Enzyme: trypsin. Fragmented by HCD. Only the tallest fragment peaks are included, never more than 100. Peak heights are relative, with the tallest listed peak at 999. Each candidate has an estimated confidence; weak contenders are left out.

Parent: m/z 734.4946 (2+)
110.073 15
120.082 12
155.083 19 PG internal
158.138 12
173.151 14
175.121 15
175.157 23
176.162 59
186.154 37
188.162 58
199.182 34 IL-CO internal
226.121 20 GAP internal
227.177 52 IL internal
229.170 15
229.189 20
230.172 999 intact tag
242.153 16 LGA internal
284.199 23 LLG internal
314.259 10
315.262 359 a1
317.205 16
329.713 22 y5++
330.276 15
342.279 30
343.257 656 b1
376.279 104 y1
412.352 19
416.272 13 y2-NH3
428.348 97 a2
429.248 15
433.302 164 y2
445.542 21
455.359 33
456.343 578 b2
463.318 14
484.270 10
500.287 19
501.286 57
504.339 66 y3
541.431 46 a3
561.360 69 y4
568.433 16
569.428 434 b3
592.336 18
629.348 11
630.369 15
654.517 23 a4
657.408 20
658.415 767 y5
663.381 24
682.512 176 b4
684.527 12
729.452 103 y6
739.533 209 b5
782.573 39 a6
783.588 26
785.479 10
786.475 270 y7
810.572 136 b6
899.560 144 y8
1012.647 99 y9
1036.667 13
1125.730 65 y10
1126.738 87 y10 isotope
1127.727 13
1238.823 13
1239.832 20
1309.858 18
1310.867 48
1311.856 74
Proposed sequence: (tmt)-IILLGAPGAGK(tmt) (confidence 0.99)
Calculated mass: 1466.9590 Da
Mass error: +10.6 ppm
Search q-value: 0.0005
Measured neutral mass: 1466.975 Da
Stretches of unproven order: none